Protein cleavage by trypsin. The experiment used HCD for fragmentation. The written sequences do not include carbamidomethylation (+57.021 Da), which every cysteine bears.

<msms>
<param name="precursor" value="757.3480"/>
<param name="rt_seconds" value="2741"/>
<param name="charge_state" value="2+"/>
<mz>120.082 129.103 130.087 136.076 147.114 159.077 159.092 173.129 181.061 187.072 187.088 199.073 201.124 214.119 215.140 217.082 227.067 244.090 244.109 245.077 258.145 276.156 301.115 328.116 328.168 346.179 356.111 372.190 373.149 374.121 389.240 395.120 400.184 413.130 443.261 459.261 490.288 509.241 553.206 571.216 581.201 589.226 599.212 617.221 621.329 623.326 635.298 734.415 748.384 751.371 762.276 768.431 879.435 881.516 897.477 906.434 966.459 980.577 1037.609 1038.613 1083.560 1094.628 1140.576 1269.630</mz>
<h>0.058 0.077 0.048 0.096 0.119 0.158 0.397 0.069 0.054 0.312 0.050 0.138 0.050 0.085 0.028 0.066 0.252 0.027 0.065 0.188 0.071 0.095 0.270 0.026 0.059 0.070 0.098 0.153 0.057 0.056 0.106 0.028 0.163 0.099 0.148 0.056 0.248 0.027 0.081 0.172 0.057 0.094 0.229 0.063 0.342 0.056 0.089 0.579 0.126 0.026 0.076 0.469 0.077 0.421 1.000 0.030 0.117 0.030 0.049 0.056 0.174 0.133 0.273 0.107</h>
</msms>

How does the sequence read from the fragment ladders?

In neutral form, the 2+ precursor at m/z 757.3480 has a mass of 1512.681 Da.

y ions: C-terminus first, starting mass water plus a proton (19.018):
y1 147.114: +128.096 = K
y2 276.156: +129.042 = E
y3 389.240: +113.084 = L/I
y4 490.288: +101.048 = T
y5 621.329: +131.041 = M
y6 734.415: +113.086 = L/I
y7 897.477: +163.062 = Y
y8 1083.560: +186.083 = W
y9 1140.576: +57.016 = G
y10 1269.630: +129.054 = E
Between the last y ion and the whole peptide (MH+): 244.06 = a gap that fits D + E (order open)

b-ion ladder, read starting at the N-terminus, from a single proton (1.007):
b2 245.077: +244.070 = a gap that fits D + E, or M(+15.99) + P (order open)
b3 374.121: +129.044 = E
b5 617.221: +243.100 = a gap that fits D + Q, or E + N, or G + W (order open)

That gives <gap 244.070>EGWYLMTLEK; these steps do not settle the rest. Leu and Ile weigh the same, so both are written L.

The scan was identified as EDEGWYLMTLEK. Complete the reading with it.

ED weighs 244.070, for the gap of 244.070.
Peptide mass: 1512.681 Da (calculated).

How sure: 99%
Peak annotations:
y(7): 897.48
y(6): 734.42
imm W: 159.09
y(5): 621.33
EG internal: 187.07
y(9): 1140.58
b(2)-H2O: 227.07
y(4): 490.29
b(5)-H2O: 599.21
b(2): 245.08
y(8): 1083.56
EG-CO internal: 159.08
y(1): 147.11
y(10): 1269.63
y(3): 389.24
b(4)-H2O: 413.13
b(3)-H2O: 356.11
imm Y: 136.08
y(2): 276.16
a(5): 589.23
y(1)-H2O: 129.10
b(6)-H2O: 762.28
y(2)-H2O: 258.15
LMT internal: 346.18
a(2): 217.08
GW internal: 244.11
b(5): 617.22
LMT-H2O internal: 328.17
EGW internal: 373.15
LMTL internal: 459.26
b(3): 374.12
y(1)-NH3: 130.09
TL internal: 215.14
YLMT internal: 509.24